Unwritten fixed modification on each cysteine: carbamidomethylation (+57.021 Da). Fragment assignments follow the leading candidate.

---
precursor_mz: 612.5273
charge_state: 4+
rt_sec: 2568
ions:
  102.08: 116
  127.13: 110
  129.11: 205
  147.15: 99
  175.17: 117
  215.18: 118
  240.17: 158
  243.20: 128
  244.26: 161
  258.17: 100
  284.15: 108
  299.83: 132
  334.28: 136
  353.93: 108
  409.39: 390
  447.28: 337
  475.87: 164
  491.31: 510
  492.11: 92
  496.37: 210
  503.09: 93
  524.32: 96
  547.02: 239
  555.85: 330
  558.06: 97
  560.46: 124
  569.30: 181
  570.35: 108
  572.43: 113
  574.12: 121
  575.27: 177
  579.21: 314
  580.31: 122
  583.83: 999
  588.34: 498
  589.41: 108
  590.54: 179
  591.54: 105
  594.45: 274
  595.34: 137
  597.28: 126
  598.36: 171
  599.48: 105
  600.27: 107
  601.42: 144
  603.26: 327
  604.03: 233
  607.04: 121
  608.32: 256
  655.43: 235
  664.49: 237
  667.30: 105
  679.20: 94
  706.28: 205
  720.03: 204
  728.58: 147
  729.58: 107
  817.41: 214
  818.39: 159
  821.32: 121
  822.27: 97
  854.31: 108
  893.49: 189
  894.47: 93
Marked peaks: -
Peptide matches: unidentified

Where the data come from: The protease used was trypsin. Frag. method: HCD. The fragment scans are low resolution (about ±0.5 m/z).